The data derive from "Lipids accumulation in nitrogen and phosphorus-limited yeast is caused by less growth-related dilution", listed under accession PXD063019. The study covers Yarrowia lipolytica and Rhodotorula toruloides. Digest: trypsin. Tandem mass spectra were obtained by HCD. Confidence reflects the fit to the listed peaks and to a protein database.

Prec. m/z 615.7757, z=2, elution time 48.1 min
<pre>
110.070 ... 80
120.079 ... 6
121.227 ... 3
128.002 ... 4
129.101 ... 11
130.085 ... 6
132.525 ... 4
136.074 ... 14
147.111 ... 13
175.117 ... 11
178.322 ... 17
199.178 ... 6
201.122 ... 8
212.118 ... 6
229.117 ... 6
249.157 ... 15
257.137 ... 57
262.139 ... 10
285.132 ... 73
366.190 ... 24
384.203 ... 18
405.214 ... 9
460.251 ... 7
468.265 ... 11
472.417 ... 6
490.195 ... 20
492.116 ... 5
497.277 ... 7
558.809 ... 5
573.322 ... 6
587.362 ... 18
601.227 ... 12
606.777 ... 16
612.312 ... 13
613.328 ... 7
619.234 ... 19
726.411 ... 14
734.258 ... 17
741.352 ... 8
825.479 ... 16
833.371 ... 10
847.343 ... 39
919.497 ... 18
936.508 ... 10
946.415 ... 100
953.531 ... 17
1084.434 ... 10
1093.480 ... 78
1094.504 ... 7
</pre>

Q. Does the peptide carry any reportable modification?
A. Yes. Present: N-ethylmaleimide on C7.

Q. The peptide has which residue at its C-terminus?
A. The residue is lysine (K).

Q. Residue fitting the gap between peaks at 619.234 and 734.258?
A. A difference of 115.024 is observed; it matches aspartate (D), residue mass 115.027.

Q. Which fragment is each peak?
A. y1+ at 147.111, y2+ at 262.139, y3+ at 490.195, y4+ at 619.234, y5+ at 734.258, y6+ at 847.343, y7+ at 946.415, y8+ at 1093.480, b2+ at 285.132, b3+ at 384.203, b4+ at 497.277, b5+ at 612.312, b6+ at 741.352, b8+ at 1084.434, y1-H2O+ at 129.101, y1-NH3+ at 130.085, y4-H2O+ at 601.227, b3-H2O+ at 366.190, a2+ at 257.137, int. LD-CO at 201.122, int. LD at 229.117, immonium H at 110.070, immonium F at 120.079

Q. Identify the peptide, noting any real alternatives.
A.
* HFVLDEC[Nethylmaleimide]DK - almost certain

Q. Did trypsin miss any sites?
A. No site was missed.

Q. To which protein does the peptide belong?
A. ATP-dependent RNA helicase SUB2 (RHTO0S_05e02608g, A0A061B046, Rhodotorula toruloides), residues 207 to 215; the same sequence is also encoded elsewhere (other genes: 3).

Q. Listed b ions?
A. b2, b3, b4, b5, b6 and b8.